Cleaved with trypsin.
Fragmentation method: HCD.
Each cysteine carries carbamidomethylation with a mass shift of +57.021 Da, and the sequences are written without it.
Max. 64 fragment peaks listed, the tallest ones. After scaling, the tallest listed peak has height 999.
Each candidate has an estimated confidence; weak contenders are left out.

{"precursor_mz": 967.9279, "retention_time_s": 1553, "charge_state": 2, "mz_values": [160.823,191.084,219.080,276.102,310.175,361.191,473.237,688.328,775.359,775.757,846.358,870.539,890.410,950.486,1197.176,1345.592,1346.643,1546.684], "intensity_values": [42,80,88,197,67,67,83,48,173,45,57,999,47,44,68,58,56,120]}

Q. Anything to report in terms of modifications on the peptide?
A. No, there is none to report.

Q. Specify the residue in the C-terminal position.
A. The residue is lysine (K).

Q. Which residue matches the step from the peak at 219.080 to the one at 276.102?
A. Gap: 57.022 | Match: glycine (G) | Residue mass: 57.021

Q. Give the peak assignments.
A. 310.175: y2 +YK; 473.237: y3 +Y; 688.328: y5 +SQ; 775.359: y6 +S; 1345.592: y11; 1546.684: y13 +SN; 219.080: b2 +SM; 276.102: b3 +G; 191.084: a2

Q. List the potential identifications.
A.
1. SMGLSNNDNNISSQYYK (almost certain, 99%)

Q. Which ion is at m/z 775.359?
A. m/z 775.359 corresponds to y6, i.e. the last 6 residues (SSQYYK), charge 1+.